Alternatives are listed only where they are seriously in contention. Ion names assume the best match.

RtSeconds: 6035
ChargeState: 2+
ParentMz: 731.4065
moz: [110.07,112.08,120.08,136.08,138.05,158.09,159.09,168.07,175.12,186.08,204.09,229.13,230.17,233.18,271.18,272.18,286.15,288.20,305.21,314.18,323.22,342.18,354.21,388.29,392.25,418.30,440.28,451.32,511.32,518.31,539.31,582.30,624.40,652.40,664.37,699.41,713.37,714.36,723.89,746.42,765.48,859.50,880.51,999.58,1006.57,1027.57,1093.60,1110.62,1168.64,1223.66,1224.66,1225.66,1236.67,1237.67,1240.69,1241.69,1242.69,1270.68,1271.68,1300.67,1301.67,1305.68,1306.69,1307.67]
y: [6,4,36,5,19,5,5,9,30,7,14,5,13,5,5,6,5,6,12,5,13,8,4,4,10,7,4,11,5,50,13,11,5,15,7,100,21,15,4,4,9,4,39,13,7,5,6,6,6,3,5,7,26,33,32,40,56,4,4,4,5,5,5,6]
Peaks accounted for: 175.12 = y1, 288.20 = y2, 582.30 = y4, 392.25 = b1, 539.31 = b2, 652.40 = b3, 765.48 = b4, 880.51 = b5, 1027.57 = b6, 158.09 = y1-NH3, 271.18 = y2-NH3, 518.31 = y4-CH4SO, 746.42 = y6-CH4SO, 859.50 = y7-CH4SO, 1006.57 = y8-CH4SO, 1110.62 = b7-CH4SO, 511.32 = a2, 624.40 = a3, 999.58 = a6, 699.41 = precursor-CH4SO++, 120.08 = Imm-F, 305.21 = whole tag
Proposed peptide: [+304.2071]-SFILDFM[+15.9949]LR - strong
Neutral mass: 1460.798 Da | Stretches of unproven order: none

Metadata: Sample origin: Homo sapiens. Digest: trypsin. Instrument: Orbitrap Exploris 480 (fragmentation by HCD).